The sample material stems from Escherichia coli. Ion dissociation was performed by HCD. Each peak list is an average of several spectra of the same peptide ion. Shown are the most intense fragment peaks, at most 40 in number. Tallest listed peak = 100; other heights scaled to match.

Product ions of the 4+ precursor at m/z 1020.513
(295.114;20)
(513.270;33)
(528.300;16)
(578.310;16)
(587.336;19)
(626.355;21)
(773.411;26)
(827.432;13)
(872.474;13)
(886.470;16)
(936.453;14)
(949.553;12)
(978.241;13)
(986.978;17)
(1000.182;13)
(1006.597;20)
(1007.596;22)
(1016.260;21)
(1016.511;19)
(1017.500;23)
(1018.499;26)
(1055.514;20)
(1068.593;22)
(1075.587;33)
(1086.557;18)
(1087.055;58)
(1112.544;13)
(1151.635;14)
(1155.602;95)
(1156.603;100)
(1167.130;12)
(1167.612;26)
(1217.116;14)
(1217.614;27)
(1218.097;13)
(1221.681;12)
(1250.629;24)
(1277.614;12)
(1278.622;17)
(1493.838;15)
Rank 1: AVGYEGNAHVTIAALIEFIHTATLLHDDVVDESDMRR (low, 60%)
Peak annotations:
936.45	y16++
986.98	y17++
1055.51	y18++
1016.26	prec-NH3++++
1016.51	prec-NH3++++ isotope